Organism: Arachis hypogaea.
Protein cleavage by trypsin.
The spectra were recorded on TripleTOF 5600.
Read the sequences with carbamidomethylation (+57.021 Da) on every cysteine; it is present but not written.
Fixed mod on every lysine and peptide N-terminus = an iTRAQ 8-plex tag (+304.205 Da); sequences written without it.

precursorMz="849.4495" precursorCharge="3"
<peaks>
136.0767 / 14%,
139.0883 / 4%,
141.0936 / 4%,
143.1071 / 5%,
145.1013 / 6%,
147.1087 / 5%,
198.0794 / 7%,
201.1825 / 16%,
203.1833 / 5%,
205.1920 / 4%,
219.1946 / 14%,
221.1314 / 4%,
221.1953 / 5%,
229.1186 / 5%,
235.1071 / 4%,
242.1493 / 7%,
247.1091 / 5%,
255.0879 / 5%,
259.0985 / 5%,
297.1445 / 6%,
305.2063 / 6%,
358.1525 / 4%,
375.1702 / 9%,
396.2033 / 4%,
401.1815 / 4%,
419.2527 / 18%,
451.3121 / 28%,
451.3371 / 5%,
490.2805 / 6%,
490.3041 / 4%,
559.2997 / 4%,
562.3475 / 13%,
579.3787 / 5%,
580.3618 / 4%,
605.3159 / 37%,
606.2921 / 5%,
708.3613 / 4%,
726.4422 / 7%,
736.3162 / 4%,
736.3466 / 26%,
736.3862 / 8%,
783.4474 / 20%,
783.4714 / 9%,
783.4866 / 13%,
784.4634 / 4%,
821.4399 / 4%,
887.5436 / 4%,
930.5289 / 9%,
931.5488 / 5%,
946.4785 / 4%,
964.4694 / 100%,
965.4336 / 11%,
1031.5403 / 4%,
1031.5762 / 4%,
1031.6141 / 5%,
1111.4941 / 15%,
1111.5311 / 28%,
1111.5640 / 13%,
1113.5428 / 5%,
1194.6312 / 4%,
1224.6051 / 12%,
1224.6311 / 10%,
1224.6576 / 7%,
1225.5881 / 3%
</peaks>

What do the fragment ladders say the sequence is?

Since the precursor at m/z 849.4495 has charge 3+, its neutral mass is 2545.327 Da.

Here is the y series, read from the C-terminus and starting from water plus a proton (19.018):
y1 451.3121: +432.2943 = K(+304.21)
y2 579.3787: +128.0666 = Q
y3 726.4422: +147.0635 = F
y4 783.4714: +57.0292 = G
y5 930.5289: +147.0575 = F
y6 1031.5762: +101.0473 = T
y7 1194.6312: +163.0550 = Y
Remainder from the last y ion to MH+: 1351.70 = residues left unassigned

b ladder, starting at 1.007 for a proton, read from the N-terminus:
b1 419.2527: +418.2454 = N with the terminal +304.21
b2 490.2805: +71.0278 = A
b3 605.3159: +115.0354 = D
b4 736.3466: +131.0307 = M
b6 964.4694: +228.1228 = tentatively D + L/I, or E + V, order unknown
b7 1111.5311: +147.0617 = F
b8 1224.6311: +113.1000 = L/I

The complement of y 1194.6312 lies 128.08 from b 1224.6311: Q

Result: NADM[gap 228.1228]FLQYTFGFQK, incomplete where a mass is shown. L stands for leucine or isoleucine, which have the same mass.

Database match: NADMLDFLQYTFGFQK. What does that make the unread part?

228.1228 Da is LD, whose residues add up to 228.111.
The peptide's calculated mass is 2545.314 Da.

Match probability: 0.99
What each peak is:
136.0767	immonium Y
229.1186	internal LD
242.1493	internal LQ
419.2527	b1+
451.3121	y1+
490.2805	b2+
562.3475	y2-NH3+
579.3787	y2+
605.3159	b3+
708.3613	a4+
726.4422	y3+
736.3466	b4+
783.4714	y4+
930.5289	y5+
946.4785	b6-H2O+
964.4694	b6+
1031.5762	y6+
1111.5311	b7+
1194.6312	y7+
1224.6311	b8+